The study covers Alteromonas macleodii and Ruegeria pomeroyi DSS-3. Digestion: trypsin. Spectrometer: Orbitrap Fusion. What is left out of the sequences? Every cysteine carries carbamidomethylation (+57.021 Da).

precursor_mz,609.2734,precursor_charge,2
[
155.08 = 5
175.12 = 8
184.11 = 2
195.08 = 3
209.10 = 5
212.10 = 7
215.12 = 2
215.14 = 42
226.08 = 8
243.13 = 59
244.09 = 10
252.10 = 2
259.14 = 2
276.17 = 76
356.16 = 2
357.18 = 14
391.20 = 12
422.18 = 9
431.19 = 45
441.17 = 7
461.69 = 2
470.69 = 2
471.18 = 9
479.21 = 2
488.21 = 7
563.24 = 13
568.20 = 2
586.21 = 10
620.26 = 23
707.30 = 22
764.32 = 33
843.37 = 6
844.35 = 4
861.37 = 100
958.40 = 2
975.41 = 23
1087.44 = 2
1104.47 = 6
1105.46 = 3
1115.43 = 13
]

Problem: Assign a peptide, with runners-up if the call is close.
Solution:
1. IENPGSGGDDTR (99%)

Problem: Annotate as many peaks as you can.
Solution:
175.12 → y1
276.17 → y2
391.20 → y3
563.24 → y5
620.26 → y6
707.30 → y7
764.32 → y8
861.37 → y9
431.19 → y9^2
975.41 → y10
488.21 → y10^2
1104.47 → y11
243.13 → b2
357.18 → b3
259.14 → y2-17
843.37 → y9-18
844.35 → y9-17
422.18 → y9-18^2
958.40 → y10-17
479.21 → y10-18^2
1087.44 → y11-17
215.14 → a2
155.08 → internal PG
184.11 → internal NP-28
212.10 → internal NP
226.08 → internal EN-18
244.09 → internal EN
356.16 → internal NPGS
471.18 → internal PGSGGD